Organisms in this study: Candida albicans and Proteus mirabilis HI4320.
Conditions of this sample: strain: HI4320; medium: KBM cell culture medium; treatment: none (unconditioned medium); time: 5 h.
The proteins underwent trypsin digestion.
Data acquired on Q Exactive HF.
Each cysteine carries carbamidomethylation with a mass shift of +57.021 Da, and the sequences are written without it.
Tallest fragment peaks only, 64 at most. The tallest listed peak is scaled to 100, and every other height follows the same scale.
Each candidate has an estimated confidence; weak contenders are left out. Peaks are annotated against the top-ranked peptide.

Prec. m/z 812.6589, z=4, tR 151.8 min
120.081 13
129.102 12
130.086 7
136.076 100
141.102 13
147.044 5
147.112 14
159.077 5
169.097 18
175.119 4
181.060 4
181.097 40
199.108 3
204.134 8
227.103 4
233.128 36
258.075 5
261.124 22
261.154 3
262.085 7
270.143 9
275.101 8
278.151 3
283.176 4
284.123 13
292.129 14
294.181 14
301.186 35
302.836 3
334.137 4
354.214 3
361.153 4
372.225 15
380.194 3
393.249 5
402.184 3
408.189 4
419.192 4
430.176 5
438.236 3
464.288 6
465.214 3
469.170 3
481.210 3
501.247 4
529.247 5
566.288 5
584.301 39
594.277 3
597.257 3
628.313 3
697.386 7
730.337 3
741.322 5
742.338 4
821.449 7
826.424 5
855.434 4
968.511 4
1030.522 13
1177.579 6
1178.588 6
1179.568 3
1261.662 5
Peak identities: y1 +K = 147.112, y2 +F = 294.181, y3 +V = 393.249, y4 +A = 464.288, y8 = 821.449, b2 +YQ = 292.129, y1-H2O = 129.102, y1-NH3 = 130.086, b2-NH3 = 275.101, PAT internal = 270.143, TCV internal = 361.153, PATC internal = 430.176, HESD internal = 469.170, PATCV internal = 529.247, PATCVV internal = 628.313, Imm-F = 120.081, Imm-Y = 136.076
Best match: YQPATCVVNLLMHESDKPETISGNVAVFK
ID confidence: very likely
PTMs: only the fixed ones | Calculated monoisotopic mass: 3246.6053 Da | Error: +0.4 ppm | Intensity explained: 37% | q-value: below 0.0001 | Organism: Proteus mirabilis | Measured neutral mass: 3246.606 Da
Probable second peptide in the scan: DAPYFGFEIPDAPGK, charge 2, m/z 812.39; its peaks: y2 = 204.134, b3 = 284.123, y3 = 301.186, y4 = 372.225, y6 = 584.301, y7 = 697.386, y8 = 826.424, y10 = 1030.522, y11 = 1177.579